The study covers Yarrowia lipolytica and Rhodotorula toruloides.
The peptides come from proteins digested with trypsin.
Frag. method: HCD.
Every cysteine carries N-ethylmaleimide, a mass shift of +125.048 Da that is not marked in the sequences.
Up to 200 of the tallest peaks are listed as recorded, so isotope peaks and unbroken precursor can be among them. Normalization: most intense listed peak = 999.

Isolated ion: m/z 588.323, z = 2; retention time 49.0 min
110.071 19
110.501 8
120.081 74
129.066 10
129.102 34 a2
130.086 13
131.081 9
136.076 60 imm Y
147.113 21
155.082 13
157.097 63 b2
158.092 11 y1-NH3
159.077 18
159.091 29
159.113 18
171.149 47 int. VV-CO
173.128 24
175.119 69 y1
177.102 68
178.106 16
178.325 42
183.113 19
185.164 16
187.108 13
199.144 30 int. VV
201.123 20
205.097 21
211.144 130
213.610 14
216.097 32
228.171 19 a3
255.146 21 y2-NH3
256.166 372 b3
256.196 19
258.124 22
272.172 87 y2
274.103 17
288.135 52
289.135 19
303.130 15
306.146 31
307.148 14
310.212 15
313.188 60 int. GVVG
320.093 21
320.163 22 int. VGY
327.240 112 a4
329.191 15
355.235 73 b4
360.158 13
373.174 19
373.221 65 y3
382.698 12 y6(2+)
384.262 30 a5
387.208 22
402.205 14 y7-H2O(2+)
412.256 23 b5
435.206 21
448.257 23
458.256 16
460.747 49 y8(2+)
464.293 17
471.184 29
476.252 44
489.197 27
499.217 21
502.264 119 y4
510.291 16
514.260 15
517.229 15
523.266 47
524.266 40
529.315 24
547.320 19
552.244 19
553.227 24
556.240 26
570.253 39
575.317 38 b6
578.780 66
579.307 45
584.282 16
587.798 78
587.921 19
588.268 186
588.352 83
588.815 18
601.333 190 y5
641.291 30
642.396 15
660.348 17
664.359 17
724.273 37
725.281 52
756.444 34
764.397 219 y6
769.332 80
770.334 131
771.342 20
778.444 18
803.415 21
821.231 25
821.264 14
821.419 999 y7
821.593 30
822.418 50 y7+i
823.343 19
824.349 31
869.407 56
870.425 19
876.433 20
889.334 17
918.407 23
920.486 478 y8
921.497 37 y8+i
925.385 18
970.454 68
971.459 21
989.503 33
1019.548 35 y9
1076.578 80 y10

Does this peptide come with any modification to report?
Nope.

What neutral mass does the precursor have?
Multiplying (m/z − 1.00728) by 2 gives a neutral mass of 1174.631 Da.

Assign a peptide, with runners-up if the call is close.
VGVVGYVETPR (very high)

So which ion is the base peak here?
m/z 821.419 is identified as y7, representing the last 7 residues (GYVETPR), charge 1+.

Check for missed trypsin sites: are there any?
Count: 0.

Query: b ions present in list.
b2, b3, b4, b5 and b6.

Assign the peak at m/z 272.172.
The annotation at m/z 272.172 is y2, which stands for the last 2 residues (PR), charge 1+.